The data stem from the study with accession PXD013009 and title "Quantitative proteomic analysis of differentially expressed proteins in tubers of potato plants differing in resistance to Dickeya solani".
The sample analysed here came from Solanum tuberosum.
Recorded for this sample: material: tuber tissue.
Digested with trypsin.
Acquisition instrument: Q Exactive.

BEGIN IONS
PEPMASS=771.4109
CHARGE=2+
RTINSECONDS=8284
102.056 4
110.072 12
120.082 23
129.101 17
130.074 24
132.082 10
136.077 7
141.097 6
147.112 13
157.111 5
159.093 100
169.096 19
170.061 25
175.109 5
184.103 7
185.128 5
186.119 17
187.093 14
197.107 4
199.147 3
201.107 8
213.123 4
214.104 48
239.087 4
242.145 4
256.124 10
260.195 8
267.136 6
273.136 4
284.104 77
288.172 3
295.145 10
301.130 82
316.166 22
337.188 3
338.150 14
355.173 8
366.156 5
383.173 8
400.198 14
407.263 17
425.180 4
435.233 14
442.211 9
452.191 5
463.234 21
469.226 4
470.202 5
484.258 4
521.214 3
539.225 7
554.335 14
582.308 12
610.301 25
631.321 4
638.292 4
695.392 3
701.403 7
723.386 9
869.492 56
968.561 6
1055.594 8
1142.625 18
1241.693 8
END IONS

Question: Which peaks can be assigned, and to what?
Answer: y1 = 147.112, y2 = 260.195, y3 = 407.263, y4 = 554.335, y5 = 701.403, y7 = 869.492, y8 = 968.561, y9 = 1055.594, y10 = 1142.625, y11 = 1241.693, b2 = 301.130, b3 = 400.198, y1-H2O = 129.101, b2-NH3 = 284.104, b3-NH3 = 383.173, b4-NH3 = 470.202, a2 = 273.136, int(PA) = 169.096, int(FF) = 295.145, int(PAF) = 316.166, int(FFF) = 442.211, int(PAFF) = 463.234, int(PAFFF) = 610.301, int(PAFFFI) = 723.386, imm F = 120.082, imm W = 159.093

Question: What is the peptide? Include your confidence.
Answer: WNVSSVPAFFFIK
Reliability: 99%
Other candidates: none

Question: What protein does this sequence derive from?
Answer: Thioredoxin domain-containing protein (KY290_019054, A0ABQ7VHR8), residues 350 to 362; the same sequence is also encoded elsewhere (other genes: 2).

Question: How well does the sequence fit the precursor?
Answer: The mass error is -0.4 ppm, as the calculated m/z is 771.4112.

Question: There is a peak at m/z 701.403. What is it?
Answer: m/z 701.403 is assigned as y5, that is, the last 5 residues (FFFIK), charge 1+.